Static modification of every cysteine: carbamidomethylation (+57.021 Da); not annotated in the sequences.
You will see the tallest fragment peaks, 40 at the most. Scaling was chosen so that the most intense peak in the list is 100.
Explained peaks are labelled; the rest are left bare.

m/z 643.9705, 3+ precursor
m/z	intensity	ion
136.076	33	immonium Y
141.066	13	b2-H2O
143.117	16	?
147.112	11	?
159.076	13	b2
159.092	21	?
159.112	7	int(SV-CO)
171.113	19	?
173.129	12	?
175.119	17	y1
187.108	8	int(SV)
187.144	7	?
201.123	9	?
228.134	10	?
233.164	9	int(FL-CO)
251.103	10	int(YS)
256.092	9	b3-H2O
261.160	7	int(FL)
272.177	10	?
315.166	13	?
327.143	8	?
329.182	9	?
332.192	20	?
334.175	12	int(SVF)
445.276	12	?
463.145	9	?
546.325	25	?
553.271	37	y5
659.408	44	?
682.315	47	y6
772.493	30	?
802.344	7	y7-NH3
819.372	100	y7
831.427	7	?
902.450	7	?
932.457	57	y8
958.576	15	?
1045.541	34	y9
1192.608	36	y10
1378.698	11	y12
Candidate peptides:
1. GTDDYSVFLLHEGSYAR: 99%
Monoisotopic mass: 1928.8905 Da
Precursor error: -0.4 ppm
Bond coverage: 9 of 16
Protein: Metallo-beta-lactamase domain-containing protein 1 (A0A5K4F0M2)
Organism: Schistosoma mansoni
Neutral mass: 1928.890 Da
Probable second peptide in the scan: VAGTWILTINAK, charge 2, m/z 643.88; its peaks: 147.112: y1, 171.113: b2, 228.134: b3, 329.182: b4, 332.192: y3, 445.276: y4, 546.325: y5, 659.408: y6, 772.493: y7, 958.576: y8

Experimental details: The sample is from Schistosoma mansoni. Experimental condition: material: male posterior third (back end); time: adult, 45 days after mouse infection; sex: male. The enzyme used for digestion was trypsin.